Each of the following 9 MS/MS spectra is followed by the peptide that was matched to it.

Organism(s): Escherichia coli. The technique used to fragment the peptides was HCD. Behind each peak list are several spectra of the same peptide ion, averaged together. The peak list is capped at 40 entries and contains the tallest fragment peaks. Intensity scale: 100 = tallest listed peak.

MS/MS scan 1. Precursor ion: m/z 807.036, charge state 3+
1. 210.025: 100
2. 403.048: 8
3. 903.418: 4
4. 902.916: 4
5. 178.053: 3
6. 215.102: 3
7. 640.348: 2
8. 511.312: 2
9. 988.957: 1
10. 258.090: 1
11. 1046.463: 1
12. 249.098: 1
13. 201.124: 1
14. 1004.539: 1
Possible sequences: {"VDLDGN(deam)PC(cam)GELDEQHVEHARK": 0.90}
PTMs: deamidation on N6 and carbamidomethylation on C8
Fragment matches: [(511.312, "y4"), (640.348, "y5 +E"), (1004.539, "y8 +QHV"), (902.916, "y15 2+"), (988.957, "y17 2+ +GN(deam)"), (1046.463, "y18 2+ +D"), (215.102, "b2 +VD"), (903.418, "y15 2+ M+1")]

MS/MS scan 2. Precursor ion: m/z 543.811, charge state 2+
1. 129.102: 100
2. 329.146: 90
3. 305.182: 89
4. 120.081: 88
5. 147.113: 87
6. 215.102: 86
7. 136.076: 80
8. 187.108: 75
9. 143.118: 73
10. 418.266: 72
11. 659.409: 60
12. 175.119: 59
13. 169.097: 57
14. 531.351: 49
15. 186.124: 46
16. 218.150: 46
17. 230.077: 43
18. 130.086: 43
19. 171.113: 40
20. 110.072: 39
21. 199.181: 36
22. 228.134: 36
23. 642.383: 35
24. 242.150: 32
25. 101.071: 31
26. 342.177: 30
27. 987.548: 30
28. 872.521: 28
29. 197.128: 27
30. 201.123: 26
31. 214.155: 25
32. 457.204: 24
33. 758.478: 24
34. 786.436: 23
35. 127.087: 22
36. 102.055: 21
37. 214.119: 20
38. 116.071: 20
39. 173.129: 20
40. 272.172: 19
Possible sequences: {"VDNVQILSAK": 0.99}
PTMs: none
Fragment matches: [(147.113, "y1 +K"), (218.150, "y2 +A"), (305.182, "y3 +S"), (418.266, "y4 +L"), (531.351, "y5 +I"), (659.409, "y6 +Q"), (758.478, "y7 +V"), (872.521, "y8 +N"), (987.548, "y9 +D"), (215.102, "b2 +VD"), (329.146, "b3 +N"), (129.102, "y1-H2O"), (130.086, "y1-NH3"), (201.123, "y2-NH3"), (642.383, "y6-NH3"), (187.108, "a2"), (186.124, "internal NV-CO"), (214.119, "internal NV"), (214.155, "internal QI-CO"), (228.134, "internal VQ"), (230.077, "internal DN"), (242.150, "internal QI"), (342.177, "internal NVQ"), (457.204, "internal DNVQ"), (101.071, "imm Q")]

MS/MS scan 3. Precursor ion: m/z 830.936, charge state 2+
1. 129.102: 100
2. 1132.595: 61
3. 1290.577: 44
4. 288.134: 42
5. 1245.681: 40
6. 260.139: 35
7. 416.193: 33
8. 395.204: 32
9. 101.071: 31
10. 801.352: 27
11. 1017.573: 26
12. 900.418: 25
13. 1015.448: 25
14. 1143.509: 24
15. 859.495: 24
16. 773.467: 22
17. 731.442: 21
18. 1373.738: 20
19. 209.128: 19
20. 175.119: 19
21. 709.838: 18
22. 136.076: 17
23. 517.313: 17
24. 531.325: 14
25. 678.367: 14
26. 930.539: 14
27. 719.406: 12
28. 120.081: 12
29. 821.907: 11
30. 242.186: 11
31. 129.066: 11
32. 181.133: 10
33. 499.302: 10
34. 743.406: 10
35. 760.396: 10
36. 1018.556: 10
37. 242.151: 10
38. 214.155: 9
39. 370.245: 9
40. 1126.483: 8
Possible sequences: {"TWQIDSAQSLSGLVR": 0.99}
PTMs: none
Fragment matches: [(175.119, "y1 +R"), (531.325, "y5"), (731.442, "y7 +SL"), (859.495, "y8 +Q"), (930.539, "y9 +A"), (1017.573, "y10 +S"), (1132.595, "y11 +D"), (1245.681, "y12 +I"), (1373.738, "y13 +Q"), (288.134, "b2 +TW"), (416.193, "b3 +Q"), (370.245, "y3-NH3"), (678.367, "y13-H2O 2+"), (260.139, "a2"), (214.155, "internal QI-CO"), (242.151, "internal QI"), (101.071, "imm Q")]

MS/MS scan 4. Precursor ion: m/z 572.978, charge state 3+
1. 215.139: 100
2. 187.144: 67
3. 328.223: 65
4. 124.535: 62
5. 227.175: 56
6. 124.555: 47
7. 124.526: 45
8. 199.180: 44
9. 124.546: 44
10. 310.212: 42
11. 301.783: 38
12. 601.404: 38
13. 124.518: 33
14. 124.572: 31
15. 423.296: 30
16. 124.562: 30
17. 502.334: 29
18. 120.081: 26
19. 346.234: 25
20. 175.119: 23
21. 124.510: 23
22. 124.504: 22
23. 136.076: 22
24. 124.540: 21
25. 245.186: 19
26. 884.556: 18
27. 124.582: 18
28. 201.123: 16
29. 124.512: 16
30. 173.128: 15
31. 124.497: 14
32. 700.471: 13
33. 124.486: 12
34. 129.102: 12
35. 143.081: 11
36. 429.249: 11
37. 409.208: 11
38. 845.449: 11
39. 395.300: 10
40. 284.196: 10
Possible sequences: {"VTGEMTVDPSVVTLLR": 0.90}
PTMs: none
Fragment matches: [(175.119, "y1 +R"), (502.334, "y4 +TLL"), (601.404, "y5 +V"), (700.471, "y6 +V"), (884.556, "y8 +PS"), (201.123, "b2 +VT"), (173.128, "a2")]

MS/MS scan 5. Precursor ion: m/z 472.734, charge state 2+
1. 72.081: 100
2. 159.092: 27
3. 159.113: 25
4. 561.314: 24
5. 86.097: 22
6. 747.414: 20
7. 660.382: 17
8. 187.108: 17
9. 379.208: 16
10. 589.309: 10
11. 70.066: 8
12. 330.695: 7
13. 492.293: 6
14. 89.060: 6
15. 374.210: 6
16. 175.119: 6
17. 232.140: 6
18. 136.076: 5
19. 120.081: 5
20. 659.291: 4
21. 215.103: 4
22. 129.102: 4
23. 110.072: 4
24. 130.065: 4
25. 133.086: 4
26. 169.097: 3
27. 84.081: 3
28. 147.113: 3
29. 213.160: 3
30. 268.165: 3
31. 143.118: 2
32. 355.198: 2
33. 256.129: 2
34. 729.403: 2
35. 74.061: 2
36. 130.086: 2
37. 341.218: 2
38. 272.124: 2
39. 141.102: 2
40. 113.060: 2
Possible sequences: {"VSVS(ph)IFGR": 0.99}
PTMs: phosphorylation on S4
Fragment matches: [(175.119, "y1 +R"), (232.140, "y2 +G"), (379.208, "y3 +F"), (492.293, "y4 +I"), (659.291, "y5 +S(ph)"), (187.108, "b2 +VS"), (561.314, "y5-H3PO4"), (660.382, "y6-H3PO4"), (330.695, "y6-H3PO4 2+"), (747.414, "y7-H3PO4"), (374.210, "y7-H3PO4 2+"), (169.097, "b2-H2O"), (268.165, "b3-H2O"), (355.198, "b4-H3PO4"), (159.113, "a2"), (72.081, "imm V"), (86.097, "imm L/I"), (120.081, "imm F")]

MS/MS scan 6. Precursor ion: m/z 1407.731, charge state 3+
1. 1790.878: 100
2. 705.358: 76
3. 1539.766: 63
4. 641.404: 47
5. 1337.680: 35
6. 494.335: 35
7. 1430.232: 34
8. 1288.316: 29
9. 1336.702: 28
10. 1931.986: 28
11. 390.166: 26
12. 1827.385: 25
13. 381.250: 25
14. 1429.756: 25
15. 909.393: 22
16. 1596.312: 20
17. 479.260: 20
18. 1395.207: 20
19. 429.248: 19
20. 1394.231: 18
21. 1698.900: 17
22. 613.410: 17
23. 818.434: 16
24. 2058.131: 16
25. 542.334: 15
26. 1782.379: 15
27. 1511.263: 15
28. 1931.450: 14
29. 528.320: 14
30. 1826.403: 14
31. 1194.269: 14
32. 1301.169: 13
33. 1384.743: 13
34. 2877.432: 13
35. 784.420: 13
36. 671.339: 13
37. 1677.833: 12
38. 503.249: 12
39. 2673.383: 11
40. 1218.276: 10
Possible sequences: {"VLFPLAPEYIGYADAGLEEDLFVSARPNIELLPEGQFK": 0.90}
PTMs: none
Fragment matches: [(479.260, "y4"), (705.358, "y6 +PE"), (818.434, "y7 +L"), (1384.743, "y12"), (1698.900, "y15 +SAR"), (2058.131, "y18 +LFV"), (1301.169, "y23 2+"), (1336.702, "y24 2+ +A"), (1394.231, "y25 2+ +D"), (1429.756, "y26 2+ +A"), (1511.263, "y27 2+ +Y"), (1539.766, "y28 2+ +G"), (1596.312, "y29 2+ +I"), (1826.403, "y33 2+"), (1931.450, "y35 2+ +PL"), (641.404, "b6"), (1677.833, "b16"), (1790.878, "b17 +L"), (1782.379, "y32-NH3 2+"), (613.410, "a6"), (390.166, "internal PEY"), (429.248, "internal FPLA"), (503.249, "internal PEYI"), (671.339, "internal PLAPEY")]

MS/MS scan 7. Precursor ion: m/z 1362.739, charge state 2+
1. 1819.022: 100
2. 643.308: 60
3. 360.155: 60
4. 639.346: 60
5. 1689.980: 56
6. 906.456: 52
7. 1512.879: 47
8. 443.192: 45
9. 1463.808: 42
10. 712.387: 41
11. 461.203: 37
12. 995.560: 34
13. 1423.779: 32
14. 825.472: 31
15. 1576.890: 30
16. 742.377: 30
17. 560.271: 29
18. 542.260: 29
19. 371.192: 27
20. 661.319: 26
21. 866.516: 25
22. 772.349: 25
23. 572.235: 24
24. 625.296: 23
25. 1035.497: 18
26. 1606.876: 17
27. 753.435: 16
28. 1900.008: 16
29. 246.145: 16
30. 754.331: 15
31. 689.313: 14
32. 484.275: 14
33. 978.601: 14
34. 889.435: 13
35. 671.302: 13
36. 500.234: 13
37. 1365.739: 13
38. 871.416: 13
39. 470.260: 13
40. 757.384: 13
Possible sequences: {"VIN(deam)GVVELPKDQAVLIEPFDTVTVQ": 0.90}
PTMs: deamidation on N3
Fragment matches: [(246.145, "y2 +VQ"), (906.456, "y8"), (1035.497, "y9 +E"), (1900.008, "y17"), (484.275, "b5"), (712.387, "b7 +VE"), (825.472, "b8 +L"), (1463.808, "b14"), (1576.890, "b15 +L"), (1689.980, "b16 +I"), (1819.022, "b17 +E"), (889.435, "y8-NH3"), (360.155, "internal PFD"), (371.192, "internal N(deam)GVV"), (461.203, "internal PFDT"), (560.271, "internal PFDTV"), (639.346, "internal PKDQAV"), (661.319, "internal PFDTVT")]

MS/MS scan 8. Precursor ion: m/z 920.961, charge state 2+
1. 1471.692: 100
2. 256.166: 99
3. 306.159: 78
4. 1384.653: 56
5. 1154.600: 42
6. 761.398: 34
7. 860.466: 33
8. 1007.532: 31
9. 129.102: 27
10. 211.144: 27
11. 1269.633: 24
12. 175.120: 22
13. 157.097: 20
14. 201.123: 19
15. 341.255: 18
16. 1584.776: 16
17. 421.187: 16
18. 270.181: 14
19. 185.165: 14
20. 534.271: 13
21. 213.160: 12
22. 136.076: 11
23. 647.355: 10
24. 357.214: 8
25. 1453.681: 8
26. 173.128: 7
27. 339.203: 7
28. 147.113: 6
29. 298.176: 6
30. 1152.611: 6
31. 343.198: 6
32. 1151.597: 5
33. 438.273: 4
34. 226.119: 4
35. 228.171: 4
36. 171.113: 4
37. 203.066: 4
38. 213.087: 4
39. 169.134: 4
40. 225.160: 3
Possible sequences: {"VGVLSN(deam)DFFVN(deam)LLDMR": 0.90}
PTMs: deamidation on N6 and deamidation on N11
Fragment matches: [(175.120, "y1 +R"), (306.159, "y2 +M"), (421.187, "y3 +D"), (534.271, "y4 +L"), (647.355, "y5 +L"), (157.097, "b2 +VG"), (256.166, "b3 +V"), (438.273, "b5-H2O"), (129.102, "a2"), (228.171, "a3"), (270.181, "internal GVL"), (357.214, "internal GVLS")]

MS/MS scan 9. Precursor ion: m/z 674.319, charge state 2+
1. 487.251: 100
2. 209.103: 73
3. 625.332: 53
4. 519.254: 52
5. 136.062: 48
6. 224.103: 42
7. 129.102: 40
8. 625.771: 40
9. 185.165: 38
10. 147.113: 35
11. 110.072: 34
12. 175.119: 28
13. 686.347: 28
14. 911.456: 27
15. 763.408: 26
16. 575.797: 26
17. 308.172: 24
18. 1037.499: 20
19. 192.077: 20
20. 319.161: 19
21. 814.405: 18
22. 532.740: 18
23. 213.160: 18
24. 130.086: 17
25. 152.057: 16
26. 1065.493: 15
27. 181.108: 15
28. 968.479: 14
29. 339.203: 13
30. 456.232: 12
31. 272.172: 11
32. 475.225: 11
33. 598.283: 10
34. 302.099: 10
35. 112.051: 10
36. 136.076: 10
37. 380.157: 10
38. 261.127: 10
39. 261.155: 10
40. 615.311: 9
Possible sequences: {"VLS(ph)GPQAQPAGDK": 0.99}
PTMs: phosphorylation on S3
Fragment matches: [(147.113, "y1 +K"), (319.161, "y3 +GD"), (487.251, "y5 +PA"), (615.311, "y6 +Q"), (686.347, "y7 +A"), (814.405, "y8 +Q"), (911.456, "y9 +P"), (456.232, "y9 2+"), (968.479, "y10 +G"), (213.160, "b2 +VL"), (380.157, "b3 +S(ph)"), (129.102, "y1-H2O"), (130.086, "y1-NH3"), (598.283, "y6-NH3"), (1037.499, "y11-H3PO4"), (519.254, "y11-H3PO4 2+"), (575.797, "y12-H3PO4 2+"), (339.203, "b4-H3PO4"), (763.408, "b8-H3PO4"), (185.165, "a2"), (625.332, "p-H3PO4 2+")]